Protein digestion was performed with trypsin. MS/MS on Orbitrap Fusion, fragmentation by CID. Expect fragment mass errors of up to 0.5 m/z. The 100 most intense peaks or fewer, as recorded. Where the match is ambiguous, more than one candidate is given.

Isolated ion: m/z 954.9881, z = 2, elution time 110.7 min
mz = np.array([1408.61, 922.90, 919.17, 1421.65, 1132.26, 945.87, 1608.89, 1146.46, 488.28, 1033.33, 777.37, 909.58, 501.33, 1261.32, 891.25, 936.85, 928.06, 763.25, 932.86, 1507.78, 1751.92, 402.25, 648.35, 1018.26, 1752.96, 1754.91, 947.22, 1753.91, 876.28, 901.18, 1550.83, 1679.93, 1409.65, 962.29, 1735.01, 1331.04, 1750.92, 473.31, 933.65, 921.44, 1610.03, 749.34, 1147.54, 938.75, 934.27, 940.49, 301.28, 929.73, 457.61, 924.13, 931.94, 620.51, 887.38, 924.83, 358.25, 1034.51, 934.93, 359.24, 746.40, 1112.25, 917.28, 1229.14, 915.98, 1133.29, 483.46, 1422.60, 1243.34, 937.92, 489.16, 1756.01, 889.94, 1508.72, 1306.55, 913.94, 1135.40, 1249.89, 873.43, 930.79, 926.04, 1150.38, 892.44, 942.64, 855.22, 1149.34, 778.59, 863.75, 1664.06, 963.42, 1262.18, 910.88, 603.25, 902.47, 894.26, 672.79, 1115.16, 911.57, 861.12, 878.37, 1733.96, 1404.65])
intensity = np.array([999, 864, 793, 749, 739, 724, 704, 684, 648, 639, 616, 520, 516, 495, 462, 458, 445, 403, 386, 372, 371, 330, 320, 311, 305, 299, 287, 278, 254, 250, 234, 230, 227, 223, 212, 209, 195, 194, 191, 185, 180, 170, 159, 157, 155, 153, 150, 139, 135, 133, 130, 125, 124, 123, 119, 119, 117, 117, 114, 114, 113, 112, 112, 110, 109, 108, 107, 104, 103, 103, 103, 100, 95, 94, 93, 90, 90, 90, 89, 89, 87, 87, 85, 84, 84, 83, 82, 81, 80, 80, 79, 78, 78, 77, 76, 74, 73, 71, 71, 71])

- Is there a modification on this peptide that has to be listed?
  Yes. Modification(s): a TMT 6/10/11-plex tag on the N-terminus and carbamidomethylation on C10.

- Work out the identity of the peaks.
  301.28 (b1) | 402.25 (b2) | 473.31 (a3) | 483.46 (b3-18) | 488.28 (y4) | 489.16 (y4 isotope) | 501.33 (b3) | 603.25 (y5) | 648.35 (b4) | 749.34 (a5) | 763.25 (y6) | 777.37 (b5) | 873.43 (b6-18) | 876.28 (y7) | 891.25 (b6) | 892.44 (b6 isotope) | 945.87 (precursor-18(2+)) | 947.22 (y8) | 962.29 (b7) | 963.42 (b7 isotope) | 1018.26 (y9) | 1033.33 (b8) | 1034.51 (b8 isotope) | 1132.26 (y10) | 1133.29 (y10 isotope) | 1146.46 (b9) | 1147.54 (b9 isotope) | 1261.32 (y11) | 1262.18 (y11 isotope) | 1306.55 (b10) | 1404.65 (b11-17) | 1408.61 (y12) | 1409.65 (y12 isotope) | 1421.65 (b11) | 1422.60 (b11 isotope) | 1507.78 (y13) | 1508.72 (y13 isotope) | 1550.83 (b12) | 1608.89 (y14) | 1610.03 (y14 isotope)

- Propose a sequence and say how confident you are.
  - (tmt)-ATVFENAAIC(cam)DEIAR | 99%

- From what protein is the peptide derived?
  Transforming growth factor beta regulator 1 (TBRG1, Q3YBR2), residues 47 to 61.

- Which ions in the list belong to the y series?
  y4, y5, y6, y7, y8, y9, y10, y11, y12, y13 and y14.

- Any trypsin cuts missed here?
  There are none.